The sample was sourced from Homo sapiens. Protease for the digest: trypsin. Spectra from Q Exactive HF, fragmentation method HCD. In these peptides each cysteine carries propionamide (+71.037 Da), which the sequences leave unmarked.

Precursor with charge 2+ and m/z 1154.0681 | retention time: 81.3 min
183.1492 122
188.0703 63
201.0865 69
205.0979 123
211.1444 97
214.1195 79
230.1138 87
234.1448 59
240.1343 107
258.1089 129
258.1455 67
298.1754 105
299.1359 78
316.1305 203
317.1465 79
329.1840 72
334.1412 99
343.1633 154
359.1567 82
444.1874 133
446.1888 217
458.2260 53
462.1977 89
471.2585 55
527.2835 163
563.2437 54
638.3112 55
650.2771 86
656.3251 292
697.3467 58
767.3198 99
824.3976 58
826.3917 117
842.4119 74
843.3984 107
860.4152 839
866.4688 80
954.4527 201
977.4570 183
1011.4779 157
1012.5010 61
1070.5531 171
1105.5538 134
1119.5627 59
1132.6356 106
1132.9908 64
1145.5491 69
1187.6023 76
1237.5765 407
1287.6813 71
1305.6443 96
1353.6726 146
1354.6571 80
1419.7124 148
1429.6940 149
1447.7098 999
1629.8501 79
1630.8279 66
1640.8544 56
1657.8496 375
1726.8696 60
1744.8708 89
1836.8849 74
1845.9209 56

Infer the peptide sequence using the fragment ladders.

Converting the precursor at m/z 1154.0681 (2+) to neutral mass gives 2306.122 Da.

Reading the y ions from the C-terminus, with water plus a proton (19.018) as the start:
y1 205.0979: +186.0801 = W
y2 334.1412: +129.0433 = E
y3 462.1977: +128.0565 = Q
y4 563.2437: +101.0460 = T
y5 650.2771: +87.0334 = S
y7 860.4152: +210.1381 = perhaps L/I + P (order unknown)
y9 1070.5531: +210.1379 = perhaps L/I + P (order unknown)
y? 1353.6726: +283.1195 = perhaps P + W (order unknown)
y? 1836.8849: +483.2123 = residues left unassigned
Intact peptide (MH+) less the final y ion: 470.24 = residues left unassigned

For the b series, read from the N-terminus and start from a proton (1.007):
b? 214.1195: +213.1122 = perhaps G + R, or N + V (order unknown)
b? 343.1633: +129.0438 = E
b? 471.2585: +128.0952 = K
b? 697.3467: +226.0882 = perhaps E + P (order unknown)
b? 826.3917: +129.0450 = E
b? 954.4527: +128.0610 = Q
b? 1011.4779: +57.0252 = G
b? 1237.5765: +226.0986 = perhaps E + P (order unknown)
b? 1447.7098: +210.1333 = perhaps L/I + P (order unknown)
b? 1657.8496: +210.1398 = perhaps L/I + P (order unknown)
b? 1744.8708: +87.0212 = S
b? 1845.9209: +101.0501 = T
From: last b ion; to: whole peptide (MH+ - H2O); difference: 443.20 = residues left unassigned

So far the sequence reads <gap 213.1122>EK<gap 226.0882>EQG<gap 226.0986><gap 210.1333><gap 210.1398>STQEW, with masses in place of the unread parts.

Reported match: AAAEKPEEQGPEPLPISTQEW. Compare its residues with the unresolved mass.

AAA weighs 213.111, for the gap of 213.1122.
PE weighs 226.095, for the gap of 226.0882.
PE weighs 226.095, for the gap of 226.0986.
PL weighs 210.137, for the gap of 210.1333.
PI weighs 210.137, for the gap of 210.1398.
The whole peptide comes to 2306.107 Da, against 2306.122 measured.

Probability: 0.99
Peak assignments:
int. PL-CO: 183.15
int. AE: 201.09
y1: 205.10
int. PL: 211.14
b3: 214.12
int. TQ: 230.11
int. EK-H2O: 240.13
int. EQ: 258.11
int. EK: 258.15
int. PIS: 298.18
int. STQ-H2O: 299.14
y2-H2O: 316.13
int. STQ: 317.15
int. AEK: 329.18
y2: 334.14
b4: 343.16
int. TQE: 359.16
y3-H2O: 444.19
int. STQE: 446.19
y3: 462.20
b5: 471.26
int. PISTQ: 527.28
y4: 563.24
y5: 650.28
int. PISTQE: 656.33
b7: 697.35
b8: 826.39
y7-H2O: 842.41
y7-NH3: 843.40
y7: 860.42
b9: 954.45
b10: 1011.48
y9: 1070.55
precursor-NH3²⁺: 1145.55
b12: 1237.58
y12: 1353.67
a14: 1419.71
b14-H2O: 1429.69
b14: 1447.71
a16: 1629.85
b16: 1657.85
b17-H2O: 1726.87
b17: 1744.87
y16: 1836.88
b18: 1845.92